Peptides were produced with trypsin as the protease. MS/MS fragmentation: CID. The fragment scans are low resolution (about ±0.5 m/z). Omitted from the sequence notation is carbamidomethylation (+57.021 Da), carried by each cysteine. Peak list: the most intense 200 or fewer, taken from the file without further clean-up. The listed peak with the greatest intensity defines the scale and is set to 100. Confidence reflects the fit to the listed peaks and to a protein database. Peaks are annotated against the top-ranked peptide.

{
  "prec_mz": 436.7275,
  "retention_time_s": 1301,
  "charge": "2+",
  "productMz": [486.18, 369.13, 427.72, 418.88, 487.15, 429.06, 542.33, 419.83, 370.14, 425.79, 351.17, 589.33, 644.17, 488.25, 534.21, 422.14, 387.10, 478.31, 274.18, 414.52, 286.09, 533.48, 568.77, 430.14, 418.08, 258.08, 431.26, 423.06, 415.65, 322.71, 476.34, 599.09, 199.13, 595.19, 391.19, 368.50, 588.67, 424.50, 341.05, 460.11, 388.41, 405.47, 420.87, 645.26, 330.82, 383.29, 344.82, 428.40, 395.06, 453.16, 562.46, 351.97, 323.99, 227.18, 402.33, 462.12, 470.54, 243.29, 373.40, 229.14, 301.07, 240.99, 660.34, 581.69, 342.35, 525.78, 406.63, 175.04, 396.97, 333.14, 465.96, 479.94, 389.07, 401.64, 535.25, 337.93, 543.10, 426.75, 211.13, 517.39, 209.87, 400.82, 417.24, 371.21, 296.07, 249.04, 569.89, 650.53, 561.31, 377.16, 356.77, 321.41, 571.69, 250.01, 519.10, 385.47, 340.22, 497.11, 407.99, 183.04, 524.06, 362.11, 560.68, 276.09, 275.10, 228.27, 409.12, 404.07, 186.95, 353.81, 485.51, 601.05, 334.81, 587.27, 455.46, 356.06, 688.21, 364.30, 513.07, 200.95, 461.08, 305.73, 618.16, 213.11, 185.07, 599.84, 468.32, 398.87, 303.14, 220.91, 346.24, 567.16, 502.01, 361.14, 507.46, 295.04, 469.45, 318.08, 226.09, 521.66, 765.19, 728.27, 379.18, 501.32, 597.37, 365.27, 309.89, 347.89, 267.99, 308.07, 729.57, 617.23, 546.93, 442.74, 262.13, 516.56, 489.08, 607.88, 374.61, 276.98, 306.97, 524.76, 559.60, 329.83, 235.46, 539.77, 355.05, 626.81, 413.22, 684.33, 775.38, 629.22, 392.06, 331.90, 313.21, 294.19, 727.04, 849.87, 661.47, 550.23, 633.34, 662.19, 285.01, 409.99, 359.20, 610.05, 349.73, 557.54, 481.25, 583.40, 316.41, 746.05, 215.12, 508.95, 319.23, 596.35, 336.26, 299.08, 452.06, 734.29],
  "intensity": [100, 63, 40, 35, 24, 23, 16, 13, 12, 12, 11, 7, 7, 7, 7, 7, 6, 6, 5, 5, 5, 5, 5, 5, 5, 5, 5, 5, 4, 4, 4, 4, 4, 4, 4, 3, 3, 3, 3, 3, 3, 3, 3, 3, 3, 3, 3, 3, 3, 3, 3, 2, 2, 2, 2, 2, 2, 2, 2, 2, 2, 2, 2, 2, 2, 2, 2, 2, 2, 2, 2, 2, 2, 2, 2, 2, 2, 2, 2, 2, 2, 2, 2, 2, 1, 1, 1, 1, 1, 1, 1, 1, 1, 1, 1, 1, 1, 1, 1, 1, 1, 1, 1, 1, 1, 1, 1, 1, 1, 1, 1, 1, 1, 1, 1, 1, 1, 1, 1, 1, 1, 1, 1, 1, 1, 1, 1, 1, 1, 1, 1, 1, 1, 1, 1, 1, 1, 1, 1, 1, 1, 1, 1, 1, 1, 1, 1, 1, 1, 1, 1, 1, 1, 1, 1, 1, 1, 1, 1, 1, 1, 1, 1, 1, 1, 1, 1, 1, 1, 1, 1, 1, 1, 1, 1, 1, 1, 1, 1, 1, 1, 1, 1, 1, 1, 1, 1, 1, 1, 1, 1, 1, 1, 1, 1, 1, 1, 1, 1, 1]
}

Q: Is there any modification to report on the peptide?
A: Negative.

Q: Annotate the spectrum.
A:
  274.18 y2 +VR
  486.18 y4 +PD
  229.14 b2 +EV
  286.09 b3 +G
  387.10 b4 +T
  369.13 b4-H2O
  258.08 a3
  427.72 precursor-H2O++
  370.14 b4-H2O M+1
  487.15 y4 M+1

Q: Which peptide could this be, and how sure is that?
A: EVGTPDVR 90%

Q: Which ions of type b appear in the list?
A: b2, b3 and b4.

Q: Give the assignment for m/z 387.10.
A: m/z 387.10 is identified as b4, representing the first 4 residues (EVGT), charge 1+.